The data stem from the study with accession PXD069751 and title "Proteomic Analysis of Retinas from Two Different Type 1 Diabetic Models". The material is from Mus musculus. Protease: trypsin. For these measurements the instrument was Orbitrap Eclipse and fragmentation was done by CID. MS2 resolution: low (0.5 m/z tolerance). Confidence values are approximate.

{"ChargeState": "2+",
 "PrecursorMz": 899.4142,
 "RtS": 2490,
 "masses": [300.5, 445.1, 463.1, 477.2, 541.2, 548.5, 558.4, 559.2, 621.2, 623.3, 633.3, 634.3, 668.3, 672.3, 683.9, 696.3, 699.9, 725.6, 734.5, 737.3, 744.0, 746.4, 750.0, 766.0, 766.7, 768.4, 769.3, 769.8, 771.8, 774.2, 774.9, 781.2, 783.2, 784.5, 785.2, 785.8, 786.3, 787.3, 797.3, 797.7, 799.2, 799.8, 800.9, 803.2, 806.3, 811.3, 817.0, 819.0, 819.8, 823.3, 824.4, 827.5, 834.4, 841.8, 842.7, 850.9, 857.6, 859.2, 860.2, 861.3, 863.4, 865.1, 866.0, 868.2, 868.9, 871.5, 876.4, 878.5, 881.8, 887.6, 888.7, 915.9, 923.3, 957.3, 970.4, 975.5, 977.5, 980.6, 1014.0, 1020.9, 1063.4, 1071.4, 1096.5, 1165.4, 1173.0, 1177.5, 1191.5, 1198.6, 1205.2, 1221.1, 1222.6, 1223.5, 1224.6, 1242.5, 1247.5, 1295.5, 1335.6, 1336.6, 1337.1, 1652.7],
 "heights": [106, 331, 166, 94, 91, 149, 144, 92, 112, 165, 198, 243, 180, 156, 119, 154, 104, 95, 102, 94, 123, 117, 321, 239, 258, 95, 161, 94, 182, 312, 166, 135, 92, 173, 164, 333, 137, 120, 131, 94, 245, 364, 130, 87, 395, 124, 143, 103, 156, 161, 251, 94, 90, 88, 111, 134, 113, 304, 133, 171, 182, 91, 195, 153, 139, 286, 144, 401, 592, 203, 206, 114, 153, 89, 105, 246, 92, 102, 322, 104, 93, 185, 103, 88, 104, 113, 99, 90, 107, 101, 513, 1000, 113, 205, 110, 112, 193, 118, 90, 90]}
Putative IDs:
1. EVAYLGNEVSDEECLK (99%)
Modified residues: none
Elemental formula: C76H120N18O30S
Precursor error: +0.0 ppm
Cleavages seen: 8 of 15
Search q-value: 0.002
Source protein: N-acylneuraminate cytidylyltransferase (Cmas, Q99KK2)
Residues: 365-380
Organism: Mus musculus
Residues the ladder does not order: E1-V2, N7-E8, S10-D11, E12-K16
Peak annotations:
- y11, 1222.6
- y7-NH3, 806.3
- y14²⁺, 785.8
- b4-H2O, 445.1
- y13²⁺, 750.0
- b9, 975.5
- b6, 633.3
- y12, 1335.6
- y12²⁺, 668.3
- b4, 463.1
- y7, 823.3
- b8, 876.4
- b5-H2O, 558.4
- y12 13C, 1336.6
- b11, 1177.5
- y5, 621.2
- y10, 1165.4